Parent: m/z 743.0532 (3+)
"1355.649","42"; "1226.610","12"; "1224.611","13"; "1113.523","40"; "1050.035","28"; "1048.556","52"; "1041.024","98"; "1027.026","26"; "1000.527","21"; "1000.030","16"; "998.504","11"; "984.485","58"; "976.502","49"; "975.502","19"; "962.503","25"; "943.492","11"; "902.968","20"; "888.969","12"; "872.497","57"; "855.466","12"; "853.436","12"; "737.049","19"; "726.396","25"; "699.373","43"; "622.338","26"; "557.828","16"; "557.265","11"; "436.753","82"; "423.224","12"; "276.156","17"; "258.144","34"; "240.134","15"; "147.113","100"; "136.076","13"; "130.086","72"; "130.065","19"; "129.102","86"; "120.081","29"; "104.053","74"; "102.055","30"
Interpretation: MPILREEDEIEPRPVFEK [0.99]
Precursor mass error: +1.0 ppm; Bond coverage: 11 of 17; Taxon: Homo sapiens; Precursor neutral mass: 2226.138 Da
Annotation:
y1	147.113
y2	276.156
y3	423.224
y7	872.497
y7^2	436.753
y10^2	622.338
y15^2	943.492
y16^2	1000.030
y17^2	1048.556
y17^3	699.373
b8	984.485
b9	1113.523
b9^2	557.265
b10	1226.610
b11	1355.649
b14^2	853.436
b15^2	902.968
b16^2	976.502
b17^2	1041.024
y1-H2O	129.102
y1-NH3	130.086
y2-H2O	258.144
y7-NH3	855.466
precursor-H2O^3	737.049
internal PRPVFE	726.396
E immonium	102.055
M immonium	104.053
F immonium	120.081
y16^2 13C	1000.527

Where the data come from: Organism of origin: Homo sapiens. Enzymatic digestion was performed using trypsin. The experiment used HCD for fragmentation.